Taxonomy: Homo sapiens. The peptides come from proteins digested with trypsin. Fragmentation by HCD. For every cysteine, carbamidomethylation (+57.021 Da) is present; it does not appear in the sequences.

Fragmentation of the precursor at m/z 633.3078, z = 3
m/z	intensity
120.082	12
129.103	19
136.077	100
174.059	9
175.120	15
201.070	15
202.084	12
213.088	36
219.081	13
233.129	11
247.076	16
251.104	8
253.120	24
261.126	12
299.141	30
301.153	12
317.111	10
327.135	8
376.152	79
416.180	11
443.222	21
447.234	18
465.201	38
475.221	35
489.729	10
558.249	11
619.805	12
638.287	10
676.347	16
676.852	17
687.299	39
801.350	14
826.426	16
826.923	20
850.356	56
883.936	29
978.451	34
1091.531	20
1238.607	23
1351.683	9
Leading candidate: MDSNVLFLKYEDMHR, 99%
Share of listed intensity explained: 60%; Protein: Sulfotransferase 4A1 (SULT4A1, Q9BR01); Protein positions: 187-201; Neutral mass: 1896.902 Da; Stretches of unproven order: S3-V5, M13-H14
Matched peaks: 136.08 = immonium Y | 850.36 = y6 | 687.30 = y5 | 978.45 = y7 | 883.94 = y14^2 | 1238.61 = y9 | 443.22 = y3 | 826.92 = y13^2 isotope | 1091.53 = y8 | 676.85 = y10^2 isotope | 826.43 = y13^2 | 247.08 = b2 | 676.35 = y10^2 | 175.12 = y1 | 219.08 = a2 | 301.15 = SNV internal | 202.08 = SN internal | 619.81 = y9^2 | 120.08 = immonium F | 558.25 = y4 | 416.18 = DSNV internal | 489.73 = y7^2 | 317.11 = DSN internal | 1351.68 = y10